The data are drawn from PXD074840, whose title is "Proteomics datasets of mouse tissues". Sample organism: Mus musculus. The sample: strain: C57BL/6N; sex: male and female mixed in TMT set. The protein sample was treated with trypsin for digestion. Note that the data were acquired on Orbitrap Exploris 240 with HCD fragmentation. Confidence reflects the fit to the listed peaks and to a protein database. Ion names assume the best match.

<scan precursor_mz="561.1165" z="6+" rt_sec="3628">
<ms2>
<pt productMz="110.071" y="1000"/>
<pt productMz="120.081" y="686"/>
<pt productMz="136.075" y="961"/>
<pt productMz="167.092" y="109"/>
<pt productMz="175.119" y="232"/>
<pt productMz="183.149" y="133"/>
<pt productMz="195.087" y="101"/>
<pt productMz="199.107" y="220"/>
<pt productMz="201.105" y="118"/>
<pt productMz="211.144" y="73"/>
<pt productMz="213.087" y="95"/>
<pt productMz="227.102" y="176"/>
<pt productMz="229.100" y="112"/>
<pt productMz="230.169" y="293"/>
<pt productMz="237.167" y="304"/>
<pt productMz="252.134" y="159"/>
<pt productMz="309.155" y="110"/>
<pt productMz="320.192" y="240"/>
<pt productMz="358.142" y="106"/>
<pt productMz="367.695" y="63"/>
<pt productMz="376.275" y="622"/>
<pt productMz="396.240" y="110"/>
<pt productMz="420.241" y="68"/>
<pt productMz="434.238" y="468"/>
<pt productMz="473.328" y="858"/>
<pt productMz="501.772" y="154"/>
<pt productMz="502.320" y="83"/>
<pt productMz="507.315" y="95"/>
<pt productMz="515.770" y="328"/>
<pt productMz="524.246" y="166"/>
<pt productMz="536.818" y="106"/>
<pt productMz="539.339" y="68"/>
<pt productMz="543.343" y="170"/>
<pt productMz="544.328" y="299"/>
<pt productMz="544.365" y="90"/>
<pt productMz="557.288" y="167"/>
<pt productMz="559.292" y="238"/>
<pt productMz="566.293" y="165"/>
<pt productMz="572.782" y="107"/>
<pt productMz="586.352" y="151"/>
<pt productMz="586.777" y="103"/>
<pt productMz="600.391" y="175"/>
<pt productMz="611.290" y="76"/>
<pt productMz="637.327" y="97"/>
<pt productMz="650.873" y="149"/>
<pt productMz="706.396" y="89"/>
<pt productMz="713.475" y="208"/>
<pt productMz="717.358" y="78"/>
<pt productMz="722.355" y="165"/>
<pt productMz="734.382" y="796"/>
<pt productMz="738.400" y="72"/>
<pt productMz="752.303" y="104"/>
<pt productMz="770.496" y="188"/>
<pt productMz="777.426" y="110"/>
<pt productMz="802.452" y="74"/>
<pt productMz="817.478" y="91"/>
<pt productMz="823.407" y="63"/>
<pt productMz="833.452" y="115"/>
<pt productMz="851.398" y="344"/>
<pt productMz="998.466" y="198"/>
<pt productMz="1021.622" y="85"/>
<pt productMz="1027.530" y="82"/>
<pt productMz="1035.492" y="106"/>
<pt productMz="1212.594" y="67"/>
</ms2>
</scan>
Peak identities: 175.119 = y1 | 524.246 = y4 | 637.327 = y5 | 734.382 = y6 | 367.695 = y6++ | 833.452 = y7 | 1027.530 = y9 | 195.087 = b2 | 320.192 = b4++ | 434.238 = b6++ | 515.770 = b7++ | 566.293 = b8++ | 717.358 = y6-NH3 | 557.288 = b8-H2O++ | 167.092 = a2 | 183.149 = int. PL-CO | 199.107 = int. TP | 201.105 = int. PM-CO | 211.144 = int. PL | 213.087 = int. PD | 227.102 = int. PE | 229.100 = int. PM | 502.320 = int. GSK(tmt) | 752.303 = int. PDIC(cam)HE | 110.071 = immonium H | 120.081 = immonium F | 136.075 = immonium Y | 230.169 = whole tag
Peptide matches:
* HGSK(tmt)PMYTPEPDIC(cam)HELLGHVPLFSDR - very likely
Mods: a TMT 6/10/11-plex tag on K4 and carbamidomethylation on C14
Molecular formula: C147[13C]4H230N39[15N]O43S2
Protein: Phenylalanine-4-hydroxylase (Pah, P16331)
Location: 271-297
Observed mass: 3360.655 Da
Order taken from the database: H1-G2, S3-K4, P5-M6, P9-L18, G19-H20, F24-D26